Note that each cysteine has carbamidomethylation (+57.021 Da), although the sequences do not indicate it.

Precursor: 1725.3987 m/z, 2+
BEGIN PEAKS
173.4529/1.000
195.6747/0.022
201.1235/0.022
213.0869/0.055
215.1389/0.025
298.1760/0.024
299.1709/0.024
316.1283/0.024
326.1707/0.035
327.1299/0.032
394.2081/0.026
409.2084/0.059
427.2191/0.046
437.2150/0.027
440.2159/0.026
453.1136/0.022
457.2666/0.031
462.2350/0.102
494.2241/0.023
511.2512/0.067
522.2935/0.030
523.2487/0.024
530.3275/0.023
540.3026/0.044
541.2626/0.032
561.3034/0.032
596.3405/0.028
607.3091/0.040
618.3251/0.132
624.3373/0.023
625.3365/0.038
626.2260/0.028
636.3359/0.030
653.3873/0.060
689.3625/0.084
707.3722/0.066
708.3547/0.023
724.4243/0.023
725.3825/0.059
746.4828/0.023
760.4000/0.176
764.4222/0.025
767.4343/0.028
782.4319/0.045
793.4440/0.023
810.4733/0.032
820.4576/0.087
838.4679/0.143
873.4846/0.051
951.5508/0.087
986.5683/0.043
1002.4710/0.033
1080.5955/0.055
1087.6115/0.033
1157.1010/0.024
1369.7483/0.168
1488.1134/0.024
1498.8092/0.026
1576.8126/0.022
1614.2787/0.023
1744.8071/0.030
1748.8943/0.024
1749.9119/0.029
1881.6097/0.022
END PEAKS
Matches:
1) LANPDITLIEPNPQSVSYQPGQTLIAAGVWEK, probability 0.99
Bonds covered: 16 of 31
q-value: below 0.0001
Source protein: FAD-dependent oxidoreductase (SMUL_1640, A0AA86ANX2)
Position in protein: 80-111
Species: Sulfurospirillum multivorans
Neutral mass: 3448.783 Da
Assigned peaks: 213.0869 -> int(PD) | 215.1389 -> int(IT) | 299.1709 -> b3 | 316.1283 -> int(WE) | 326.1707 -> int(PDI) | 327.1299 -> int(NPD) | 427.2191 -> int(PDIT) | 437.2150 -> int(PNPQ) | 440.2159 -> int(NPDI) | 457.2666 -> int(TLIE) | 462.2350 -> y3 | 494.2241 -> b5-17 | 511.2512 -> b5 | 540.3026 -> int(PDITL) | 561.3034 -> y4 | 596.3405 -> a6 | 607.3091 -> b6-17 | 618.3251 -> y5 | 624.3373 -> b6 | 653.3873 -> int(PDITLI) | 689.3625 -> y6 | 707.3722 -> b7-18 | 708.3547 -> b7-17 | 725.3825 -> b7 | 760.4000 -> y7 | 810.4733 -> a8 | 820.4576 -> b8-18 | 838.4679 -> b8 | 873.4846 -> y8 | 951.5508 -> b9 | 986.5683 -> y9 | 1080.5955 -> b10 | 1087.6115 -> y10 | 1369.7483 -> y13

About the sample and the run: The study covers Sulfurospirillum multivorans and Sulfurospirillum cavolei NBRC 109482. Sample conditions: material: cells; extract: crude extract, short SDS gel cleanup. Digest: trypsin. The measurements used Orbitrap Fusion as the mass spectrometer and HCD for fragmentation.